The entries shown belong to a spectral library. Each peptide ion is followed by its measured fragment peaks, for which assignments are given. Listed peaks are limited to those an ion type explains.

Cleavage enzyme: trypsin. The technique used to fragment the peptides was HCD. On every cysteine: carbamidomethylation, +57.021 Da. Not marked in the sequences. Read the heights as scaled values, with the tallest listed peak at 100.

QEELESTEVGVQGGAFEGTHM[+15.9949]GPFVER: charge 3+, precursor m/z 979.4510
<peaks>
(175.118, 19) <y1>
(213.086, 11) <int. TE-H2O>
(230.113, 16) <a2>
(231.097, 7) <int. TE>
(240.097, 16) <b2-H2O>
(241.081, 26) <b2-NH3>
(243.133, 14) <int. EL>
(258.107, 27) <b2>
(304.160, 7) <y2>
(369.139, 16) <b3-H2O>
(370.122, 31) <b3-NH3>
(387.150, 24) <b3>
(482.223, 10) <b4-H2O>
(483.206, 18) <b4-NH3>
(500.233, 8) <b4>
(611.264, 9) <b5-H2O>
(612.248, 14) <b5-NH3>
(629.276, 10) <b5>
(704.370, 22) <y6>
(787.407, 12) <y7-CH4SO>
(804.364, 14) <y15^2>
(851.407, 9) <y7>
(859.884, 9) <y16-NH3^2>
(868.388, 12) <y16^2>
(924.464, 8) <y8-CH4SO>
(946.439, 38) <y18^2>
(973.442, 51) <precursor-H2O^3>
(973.777, 100) <precursor-NH3^3>
(995.972, 24) <y19^2>
(1027.464, 9) <b9-H2O>
(1045.462, 7) <b9>
(1060.495, 9) <y20^2>
(1060.994, 16) <y20^2 iso1>
(1082.533, 16) <y10-CH4SO>
(1111.018, 11) <y21^2>
(1111.517, 20) <y21^2 iso1>
(1146.529, 13) <y10>
(1154.531, 25) <y22^2>
(1155.035, 41) <y22^2 iso1>
(1211.577, 9) <y11-CH4SO>
(1219.053, 14) <y23^2>
(1219.554, 24) <y23^2 iso1>
(1543.725, 12) <y15-CH4SO>
</peaks>
Conf.: confident, 99%

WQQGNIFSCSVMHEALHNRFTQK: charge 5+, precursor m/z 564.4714
<peaks>
(159.091, 17) <immonium W>
(172.072, 5) <int. GN>
(248.069, 12) <int. SC>
(269.106, 7) <int. MH>
(298.118, 6) <b2-NH3>
(300.131, 7) <int. QGN>
(315.145, 8) <b2>
(560.868, 9) <precursor-H2O^5>
(561.068, 10) <precursor-NH3^5>
(561.270, 17) <precursor-NH3^5 iso1>
(561.467, 15) <precursor-NH3^5 iso2>
(566.621, 13) <y14^3>
(597.241, 9) <b5-NH3>
(614.266, 30) <b5>
(619.965, 15) <y15^3>
(622.331, 7) <y10^2>
(648.975, 100) <y16^3>
(690.857, 6) <y11^2>
(697.998, 71) <y17^3>
(710.322, 13) <b6-NH3>
(727.350, 39) <b6>
(756.379, 11) <y12^2>
(756.881, 13) <y12^2 iso1>
(793.432, 7) <y6>
(849.425, 26) <y14^2>
(929.438, 8) <y15^2>
(972.954, 6) <y16^2>
(1114.611, 5) <y9>
(1243.650, 6) <y10>
</peaks>
Conf.: confident, 99%